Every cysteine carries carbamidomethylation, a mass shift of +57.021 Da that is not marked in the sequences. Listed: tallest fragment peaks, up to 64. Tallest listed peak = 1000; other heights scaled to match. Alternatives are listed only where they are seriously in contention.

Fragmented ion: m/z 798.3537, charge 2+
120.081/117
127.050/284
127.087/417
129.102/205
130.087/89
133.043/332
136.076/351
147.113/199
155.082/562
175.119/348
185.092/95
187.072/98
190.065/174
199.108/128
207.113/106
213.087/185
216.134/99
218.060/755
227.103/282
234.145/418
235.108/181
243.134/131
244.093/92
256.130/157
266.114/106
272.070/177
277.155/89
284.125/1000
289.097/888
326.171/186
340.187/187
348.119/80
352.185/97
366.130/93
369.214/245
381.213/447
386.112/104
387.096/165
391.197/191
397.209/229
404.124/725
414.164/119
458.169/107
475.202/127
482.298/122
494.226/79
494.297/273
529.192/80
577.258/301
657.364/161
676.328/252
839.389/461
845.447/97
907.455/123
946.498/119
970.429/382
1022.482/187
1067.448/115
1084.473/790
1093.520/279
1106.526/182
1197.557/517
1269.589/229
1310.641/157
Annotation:
147.113 y1
234.145 y2
381.213 y3
494.297 y4
657.364 y5
907.455 y7
1022.482 y8
1093.520 y9
218.060 b2
289.097 b3
404.124 b4
129.102 y1-H2O
130.087 y1-NH3
216.134 y2-H2O
386.112 b4-H2O
133.043 a1
190.065 a2
244.093 int. GAD
348.119 int. DSY-H2O
366.130 int. DSY
414.164 int. SYY
529.192 int. DSYY
120.081 imm. F
136.076 imm. Y
Best candidate: CGADVADSYYLFSK
Confidence: very strong
Modifications: only the fixed ones
Monoisotopic mass: 1594.6974 Da
Precursor mass error: -2.8 ppm
Intensity explained: 40%
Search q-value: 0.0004
Precursor neutral mass: 1594.693 Da
Residues the ladder does not order: C1-G2, S8-Y9

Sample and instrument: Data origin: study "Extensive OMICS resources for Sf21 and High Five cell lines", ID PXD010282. The study covers Spodoptera frugiperda and Trichoplusia ni. Sample details: strain: Sf21; material: cells; extract: tryptic peptides, high pH reversed-phase prefractionated; method: MaxQuant Andromeda peak list, HCD FTMS. Digestion enzyme: trypsin. The peak lists were processed by MaxQuant, which moves fragments of known charge to their 1+ m/z.